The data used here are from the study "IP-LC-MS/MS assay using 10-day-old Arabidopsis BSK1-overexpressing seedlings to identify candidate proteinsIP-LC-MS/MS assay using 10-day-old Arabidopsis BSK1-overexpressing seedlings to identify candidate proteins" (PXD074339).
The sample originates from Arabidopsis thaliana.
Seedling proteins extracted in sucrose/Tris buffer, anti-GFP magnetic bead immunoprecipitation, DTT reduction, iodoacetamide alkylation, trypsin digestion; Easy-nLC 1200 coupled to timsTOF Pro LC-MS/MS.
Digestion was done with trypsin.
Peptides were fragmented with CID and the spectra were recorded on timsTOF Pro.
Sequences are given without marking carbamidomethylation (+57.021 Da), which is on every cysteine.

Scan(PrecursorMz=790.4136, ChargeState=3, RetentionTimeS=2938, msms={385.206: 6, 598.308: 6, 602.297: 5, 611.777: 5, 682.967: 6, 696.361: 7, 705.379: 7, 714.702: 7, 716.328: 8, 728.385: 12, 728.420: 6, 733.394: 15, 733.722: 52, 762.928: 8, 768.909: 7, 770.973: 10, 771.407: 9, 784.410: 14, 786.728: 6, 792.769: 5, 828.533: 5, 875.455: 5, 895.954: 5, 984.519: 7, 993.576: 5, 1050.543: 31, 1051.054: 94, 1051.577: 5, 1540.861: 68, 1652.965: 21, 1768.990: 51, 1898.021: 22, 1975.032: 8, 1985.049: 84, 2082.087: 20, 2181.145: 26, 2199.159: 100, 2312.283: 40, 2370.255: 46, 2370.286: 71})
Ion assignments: 2199.159: y19+, 1985.049: y17+, 1540.861: y13+, 733.722: y19+++, 1050.543: y18++, 2181.145: y19-H2O+, 1898.021: y16+, 2082.087: y18-H2O+, 984.519: y17-NH3++
Best candidate: GIVDSEDLPLNISRETLQQNK
ID confidence: 0.90
Molecular formula: C100H169N29O37
Monoisotopic mass: 2368.2234 Da
Precursor error: -1.9 ppm
Intensity explained: 45%
Bond coverage: 5 of 20
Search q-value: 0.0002
Precursor neutral mass: 2368.219 Da
Order not fixed by the main ion series: G1-I2, E6-L8, P9-K21